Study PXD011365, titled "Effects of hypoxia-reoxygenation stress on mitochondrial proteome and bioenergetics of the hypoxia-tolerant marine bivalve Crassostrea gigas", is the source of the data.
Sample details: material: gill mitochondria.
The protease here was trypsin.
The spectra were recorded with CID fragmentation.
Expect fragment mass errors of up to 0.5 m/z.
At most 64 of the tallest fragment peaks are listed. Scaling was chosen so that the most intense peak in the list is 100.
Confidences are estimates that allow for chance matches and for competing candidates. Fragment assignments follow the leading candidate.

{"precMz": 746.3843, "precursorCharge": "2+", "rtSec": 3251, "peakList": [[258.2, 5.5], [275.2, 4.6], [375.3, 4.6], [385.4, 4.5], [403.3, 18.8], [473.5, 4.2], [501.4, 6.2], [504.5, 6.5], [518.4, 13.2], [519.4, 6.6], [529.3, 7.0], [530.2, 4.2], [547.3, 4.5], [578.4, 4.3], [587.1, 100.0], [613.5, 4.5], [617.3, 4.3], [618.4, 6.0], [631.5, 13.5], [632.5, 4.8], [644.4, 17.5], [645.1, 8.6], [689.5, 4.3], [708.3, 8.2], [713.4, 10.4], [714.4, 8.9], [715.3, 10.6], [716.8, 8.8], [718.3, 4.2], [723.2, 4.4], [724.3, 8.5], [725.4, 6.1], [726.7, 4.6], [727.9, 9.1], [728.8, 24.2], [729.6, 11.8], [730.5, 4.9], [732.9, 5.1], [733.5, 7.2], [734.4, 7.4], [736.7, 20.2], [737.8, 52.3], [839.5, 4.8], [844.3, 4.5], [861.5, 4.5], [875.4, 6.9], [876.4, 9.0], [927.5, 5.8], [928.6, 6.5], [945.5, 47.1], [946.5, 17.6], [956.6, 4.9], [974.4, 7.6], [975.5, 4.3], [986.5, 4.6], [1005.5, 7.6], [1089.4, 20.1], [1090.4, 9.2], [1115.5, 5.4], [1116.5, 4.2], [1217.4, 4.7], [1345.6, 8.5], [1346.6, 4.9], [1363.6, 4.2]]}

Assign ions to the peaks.
y2 +QK (275.2); y3 +K (403.3); y4 +D (518.4); y5 +I (631.5); y7 +WQ (945.5); y7++ (473.5); y9 +GI (1115.5); y10++ +G (587.1); y11++ +D (644.4); b6 (547.3); b8 +WQ (861.5); b9 +I (974.4); b10 +D (1089.4); b12 +KQ (1345.6); y2-NH3 (258.2); y3-H2O (385.4); y4-NH3 (501.4); y5-H2O (613.5); y7-H2O (927.5); y7-NH3 (928.6); b6-H2O (529.3); b7-H2O (715.3); b8-NH3 (844.3); b9-H2O (956.6); precursor-H2O++ (737.8); y5 isotope (632.5); y7 isotope (946.5); b9 isotope (975.5); b10 isotope (1090.4); y9 isotope (1116.5); b12 isotope (1346.6)

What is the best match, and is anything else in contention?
{"GFDGGIWQIDKQK": 0.99}

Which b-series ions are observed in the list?
b6, b8, b9, b10 and b12.

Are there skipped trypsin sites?
After K11; 1 in total.